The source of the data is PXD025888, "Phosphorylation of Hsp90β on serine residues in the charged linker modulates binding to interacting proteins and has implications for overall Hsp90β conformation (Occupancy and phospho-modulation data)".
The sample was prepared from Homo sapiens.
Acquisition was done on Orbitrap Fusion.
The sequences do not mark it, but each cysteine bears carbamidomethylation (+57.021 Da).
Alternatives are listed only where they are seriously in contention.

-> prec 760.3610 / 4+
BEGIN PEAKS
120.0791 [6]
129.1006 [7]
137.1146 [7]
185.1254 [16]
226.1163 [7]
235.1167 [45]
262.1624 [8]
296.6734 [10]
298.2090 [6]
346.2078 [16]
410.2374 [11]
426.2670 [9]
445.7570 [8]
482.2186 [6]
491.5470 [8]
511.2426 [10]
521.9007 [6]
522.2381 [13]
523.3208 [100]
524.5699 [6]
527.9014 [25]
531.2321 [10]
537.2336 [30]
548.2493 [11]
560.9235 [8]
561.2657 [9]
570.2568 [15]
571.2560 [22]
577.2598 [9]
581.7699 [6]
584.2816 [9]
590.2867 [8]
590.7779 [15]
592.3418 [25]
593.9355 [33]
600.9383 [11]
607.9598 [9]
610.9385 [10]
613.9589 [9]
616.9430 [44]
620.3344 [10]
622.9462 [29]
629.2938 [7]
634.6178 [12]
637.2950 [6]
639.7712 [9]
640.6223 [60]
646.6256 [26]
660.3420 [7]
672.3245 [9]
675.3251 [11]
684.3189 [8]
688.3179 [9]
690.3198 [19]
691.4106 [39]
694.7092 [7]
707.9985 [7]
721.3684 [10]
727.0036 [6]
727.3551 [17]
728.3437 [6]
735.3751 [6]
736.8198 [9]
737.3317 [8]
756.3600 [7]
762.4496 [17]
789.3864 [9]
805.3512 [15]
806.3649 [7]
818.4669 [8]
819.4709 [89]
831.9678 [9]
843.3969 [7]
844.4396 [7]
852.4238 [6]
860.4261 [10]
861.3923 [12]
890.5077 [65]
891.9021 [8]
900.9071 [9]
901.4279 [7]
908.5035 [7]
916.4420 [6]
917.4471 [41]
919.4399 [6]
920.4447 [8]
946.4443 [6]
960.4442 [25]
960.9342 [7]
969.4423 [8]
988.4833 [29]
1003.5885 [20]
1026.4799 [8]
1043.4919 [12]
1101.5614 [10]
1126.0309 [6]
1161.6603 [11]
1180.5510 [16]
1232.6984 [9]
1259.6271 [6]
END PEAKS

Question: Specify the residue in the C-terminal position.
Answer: Residue: arginine (R).

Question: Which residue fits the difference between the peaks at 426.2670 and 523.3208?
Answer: Gap 97.0538: proline (P), residue mass 97.0528.

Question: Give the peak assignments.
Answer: 185.13 y1; 298.21 y2; 426.27 y4; 523.32 y5; 262.16 y5++; 789.39 y7; 860.43 y8; 917.45 y9; 988.48 y10; 1101.56 y11; 1259.63 y13; 235.12 b2; 690.32 b6; 861.39 b8; 960.44 b9; 639.77 b11++; 736.82 b13++; 491.55 b13+++; 805.35 b14++; 537.23 b14+++; 570.26 b15+++; 593.94 b16+++; 622.95 b17+++; 969.44 b18++; 646.63 b18+++; 684.32 b19+++; 708.00 b20+++; 727.00 b21+++; 592.34 y6-H3PO4; 296.67 y6-H3PO4++; 691.41 y7-H3PO4; 346.21 y7-H3PO4++; 762.45 y8-H3PO4; 819.47 y9-H3PO4; 410.24 y9-H3PO4++; 890.51 y10-H3PO4; 445.76 y10-H3PO4++; 1003.59 y11-H3PO4; 1161.66 y13-H3PO4; 1232.70 y14-H3PO4; 831.97 y18-H3PO4++; 571.26 b5-H2O; 1180.55 b11-H3PO4; 590.78 b11-H3PO4++; 756.36 b14-H3PO4++; 920.44 b18-H3PO4++; 960.93 b18-NH3++; 226.12 PGA internal; 737.33 b13++ 13C

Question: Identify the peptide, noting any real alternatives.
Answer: HPPEQTNGVHT(ph)PPHVASALAGAVS(ph)PGALR(+10) [very likely]

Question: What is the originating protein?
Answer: F-box only protein 42 (FBXO42, Q6P3S6), residues 529 to 557.

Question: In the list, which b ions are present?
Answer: b2, b6, b8, b9, b11, b13, b14, b15, b16, b17, b18, b19, b20 and b21.

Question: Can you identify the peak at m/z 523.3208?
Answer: m/z 523.3208 = y5; the last 5 residues (PGALR), charge 1+.